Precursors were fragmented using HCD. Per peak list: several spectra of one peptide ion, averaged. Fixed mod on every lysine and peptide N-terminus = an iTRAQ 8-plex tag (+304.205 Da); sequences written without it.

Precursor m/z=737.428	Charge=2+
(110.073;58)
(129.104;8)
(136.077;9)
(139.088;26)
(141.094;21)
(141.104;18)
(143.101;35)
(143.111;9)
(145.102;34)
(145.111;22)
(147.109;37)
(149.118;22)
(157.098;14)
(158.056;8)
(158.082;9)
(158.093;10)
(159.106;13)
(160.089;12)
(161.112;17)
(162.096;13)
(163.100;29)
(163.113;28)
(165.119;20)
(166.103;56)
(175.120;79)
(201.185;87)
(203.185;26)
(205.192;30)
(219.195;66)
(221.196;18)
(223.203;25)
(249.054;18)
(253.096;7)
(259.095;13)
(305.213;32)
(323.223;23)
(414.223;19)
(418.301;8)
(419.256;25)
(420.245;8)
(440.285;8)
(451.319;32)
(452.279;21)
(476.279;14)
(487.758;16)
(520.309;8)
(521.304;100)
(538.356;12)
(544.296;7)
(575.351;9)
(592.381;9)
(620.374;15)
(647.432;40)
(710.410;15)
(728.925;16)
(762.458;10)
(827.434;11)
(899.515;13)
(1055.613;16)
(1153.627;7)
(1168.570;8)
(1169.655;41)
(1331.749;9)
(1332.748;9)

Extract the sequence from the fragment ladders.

Precursor m/z = 737.428, charge = 2+, neutral mass = 1472.841 Da.

y series, C-terminal residue first, counted from water plus a proton (19.018):
y1 175.120: +156.102 = R
y 647.432: +472.312 = an unread stretch
y 762.458: +115.026 = D
y 899.515: +137.057 = H
y 1055.613: +156.098 = a gap (could be R, or G + V, in either order)
Last y -> MH+ (whole peptide): 418.24 = N with the terminal +304.21

b series, read from the N-terminus, starting from a proton (1.007):
b1 419.256: +418.249 = N with the terminal +304.21
b2 476.279: +57.023 = G
b3 575.351: +99.072 = V
b5 827.434: +252.083 = a gap (could be D + H, in either order)

From these steps alone: NGVHD[gap 472.312]R.

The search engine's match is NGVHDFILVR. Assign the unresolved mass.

The gap of 472.312 is FILV, calculated 472.305.
The peptide's calculated mass is 1472.841 Da.

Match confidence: very high, 99%
Matched peaks: 110.073 H immonium; 158.093 y1-NH3; 175.120 y1; 305.213 whole tag; 414.223 b5++; 419.256 b1; 476.279 b2; 487.758 b6++; 544.296 b7++; 575.351 b3; 647.432 y5; 728.925 precursor-NH3++; 762.458 y6; 827.434 b5; 899.515 y7; 1055.613 y9